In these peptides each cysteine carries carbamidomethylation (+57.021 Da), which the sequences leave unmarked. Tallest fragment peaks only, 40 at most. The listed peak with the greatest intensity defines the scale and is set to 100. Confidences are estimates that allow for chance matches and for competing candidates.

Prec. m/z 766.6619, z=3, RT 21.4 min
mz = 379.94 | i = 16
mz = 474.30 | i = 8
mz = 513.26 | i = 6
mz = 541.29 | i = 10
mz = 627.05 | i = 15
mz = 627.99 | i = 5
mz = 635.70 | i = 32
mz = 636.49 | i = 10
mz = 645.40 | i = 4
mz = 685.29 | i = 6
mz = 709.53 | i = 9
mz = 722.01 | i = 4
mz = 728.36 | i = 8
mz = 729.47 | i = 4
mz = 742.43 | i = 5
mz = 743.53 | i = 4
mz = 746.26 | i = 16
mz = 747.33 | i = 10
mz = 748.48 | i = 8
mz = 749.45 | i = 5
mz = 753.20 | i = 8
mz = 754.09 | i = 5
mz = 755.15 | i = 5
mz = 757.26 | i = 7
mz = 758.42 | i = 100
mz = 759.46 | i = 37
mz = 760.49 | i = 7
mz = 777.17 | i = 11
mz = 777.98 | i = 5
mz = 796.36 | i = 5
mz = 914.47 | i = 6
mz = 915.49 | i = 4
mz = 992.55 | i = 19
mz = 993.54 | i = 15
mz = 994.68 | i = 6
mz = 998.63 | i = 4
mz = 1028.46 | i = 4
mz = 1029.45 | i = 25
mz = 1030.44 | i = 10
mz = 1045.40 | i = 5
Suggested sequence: GEDGKDGSP[+15.9949]GEPGANGVP[+15.9949]GNP[+15.9949]GER - speculative, 35%; else GEDGKDGSPGEP[+15.9949]GANGVP[+15.9949]GNP[+15.9949]GER - speculative, 5%; else anything else - tentative, 60%
Precursor neutral mass: 2296.964 Da
Fragment ions for the first candidate: 379.94 -> y7^2 | 474.30 -> y4 | 635.70 -> b14^2 | 645.40 -> y6 | 728.36 -> b8-18 | 729.47 -> b8-18+i | 746.26 -> b8 | 747.33 -> b8+i | 758.42 -> y7 | 759.46 -> y7+i | 777.17 -> y16^2 | 914.47 -> y9 | 915.49 -> y9+i | 1045.40 -> b11

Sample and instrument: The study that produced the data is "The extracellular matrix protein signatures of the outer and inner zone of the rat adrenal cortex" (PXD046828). Source organism: Rattus norvegicus. Recorded for this sample: strain: Sprague-Dawley; extract: decellularized extracellular matrix; sex: female. Protease: trypsin. Spectra were acquired by CID fragmentation; the instrument was LTQ Orbitrap Velos. MS2 resolution: low (0.5 m/z tolerance).